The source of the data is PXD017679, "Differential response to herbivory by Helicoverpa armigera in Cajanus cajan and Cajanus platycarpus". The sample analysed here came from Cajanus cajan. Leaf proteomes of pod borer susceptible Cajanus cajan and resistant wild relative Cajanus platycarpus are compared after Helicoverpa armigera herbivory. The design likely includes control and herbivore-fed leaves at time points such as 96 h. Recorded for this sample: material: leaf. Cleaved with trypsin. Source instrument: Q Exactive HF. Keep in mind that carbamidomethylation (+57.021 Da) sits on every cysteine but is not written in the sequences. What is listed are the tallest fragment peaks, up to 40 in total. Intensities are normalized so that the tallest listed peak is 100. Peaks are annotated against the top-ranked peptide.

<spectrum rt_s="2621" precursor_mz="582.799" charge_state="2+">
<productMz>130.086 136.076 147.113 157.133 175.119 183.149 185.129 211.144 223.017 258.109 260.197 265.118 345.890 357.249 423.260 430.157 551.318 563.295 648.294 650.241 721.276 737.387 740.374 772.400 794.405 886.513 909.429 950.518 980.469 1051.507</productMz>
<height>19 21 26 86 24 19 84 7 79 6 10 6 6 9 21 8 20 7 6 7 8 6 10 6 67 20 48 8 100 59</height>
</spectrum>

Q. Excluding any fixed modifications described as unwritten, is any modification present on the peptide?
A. Negative.

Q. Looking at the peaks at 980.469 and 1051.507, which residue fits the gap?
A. Peak-to-peak difference 71.038; matches alanine (A), residue mass 71.037.

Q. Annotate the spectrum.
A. [(147.113, "y1"), (260.197, "y2"), (423.260, "y3"), (551.318, "y4"), (737.387, "y6"), (794.405, "y7"), (909.429, "y8"), (980.469, "y9"), (1051.507, "y10"), (185.129, "b2"), (130.086, "y1-NH3"), (157.133, "a2"), (258.109, "internal EQ"), (136.076, "Y immonium")]

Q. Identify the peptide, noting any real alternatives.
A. IAADGGEQYLK [confident]